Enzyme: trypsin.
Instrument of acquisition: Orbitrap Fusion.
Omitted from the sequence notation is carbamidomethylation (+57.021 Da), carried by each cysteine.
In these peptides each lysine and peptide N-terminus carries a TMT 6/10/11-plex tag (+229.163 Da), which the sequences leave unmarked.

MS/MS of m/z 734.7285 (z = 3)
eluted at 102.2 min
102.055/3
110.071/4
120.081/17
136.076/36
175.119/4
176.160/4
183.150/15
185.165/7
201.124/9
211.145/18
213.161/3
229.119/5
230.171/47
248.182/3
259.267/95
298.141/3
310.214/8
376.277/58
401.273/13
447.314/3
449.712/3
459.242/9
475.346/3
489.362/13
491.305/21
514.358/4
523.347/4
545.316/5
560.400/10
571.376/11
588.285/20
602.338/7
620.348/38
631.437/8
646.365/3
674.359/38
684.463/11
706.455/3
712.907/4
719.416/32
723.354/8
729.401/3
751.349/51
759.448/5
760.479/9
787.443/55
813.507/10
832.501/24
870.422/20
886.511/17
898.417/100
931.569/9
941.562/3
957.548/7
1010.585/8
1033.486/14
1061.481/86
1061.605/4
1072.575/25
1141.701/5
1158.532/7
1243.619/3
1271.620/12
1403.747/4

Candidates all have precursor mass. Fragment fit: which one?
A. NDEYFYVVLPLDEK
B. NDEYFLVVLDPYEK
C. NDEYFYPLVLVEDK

C. Matched b and y ions by option: 8 for A, 5 for B and 14 for C.

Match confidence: near certain
Interpreted peaks: 102.06 (immonium E); 120.08 (immonium F); 136.08 (immonium Y); 183.15 (internal PL-CO); 185.17 (internal LV-CO); 201.12 (internal VE-CO); 211.15 (internal PL); 213.16 (internal LV); 229.12 (internal VE); 230.17 (whole tag); 310.21 (internal PLV); 376.28 (y1); 459.24 (b2); 491.31 (y2); 588.29 (b3); 602.34 (y3-H2O); 620.35 (y3); 719.42 (y4); 723.35 (a4); 751.35 (b4); 832.50 (y5); 870.42 (a5); 898.42 (b5); 931.57 (y6); 1033.49 (a6); 1061.48 (b6); 1141.70 (y8); 1158.53 (b7); 1243.62 (a8); 1271.62 (b8)